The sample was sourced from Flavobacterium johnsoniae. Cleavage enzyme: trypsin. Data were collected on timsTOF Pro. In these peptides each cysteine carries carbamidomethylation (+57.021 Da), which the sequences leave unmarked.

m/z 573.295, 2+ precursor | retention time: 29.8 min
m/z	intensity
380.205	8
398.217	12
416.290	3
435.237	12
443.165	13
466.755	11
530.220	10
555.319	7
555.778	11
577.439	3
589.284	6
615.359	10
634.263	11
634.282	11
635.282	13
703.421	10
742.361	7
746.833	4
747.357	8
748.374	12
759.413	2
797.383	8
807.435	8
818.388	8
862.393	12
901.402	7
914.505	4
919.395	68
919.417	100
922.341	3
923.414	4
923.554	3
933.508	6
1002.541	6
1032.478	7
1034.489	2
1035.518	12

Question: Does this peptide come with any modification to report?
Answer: Nope.

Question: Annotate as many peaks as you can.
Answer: 530.220 -> y4-NH3, 634.282 -> y5, 747.357 -> y6, 862.393 -> y7, 901.402 -> y8-H2O, 919.417 -> y8

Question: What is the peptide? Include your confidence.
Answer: IIGDLSNEER
Chance of being right: 0.99
Competing matches: none close

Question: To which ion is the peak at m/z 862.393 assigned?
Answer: The peak at m/z 862.393 comes from y7, that is, the last 7 residues (DLSNEER), charge 1+.

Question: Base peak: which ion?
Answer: Peak m/z 919.417 -> y8: the last 8 residues (GDLSNEER), charge 1+.

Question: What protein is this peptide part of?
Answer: Circadian clock protein KaiB (BKM63_19455, A0A1J7CF35), residues 76 to 85 (not unique: other genes encoding it, 1).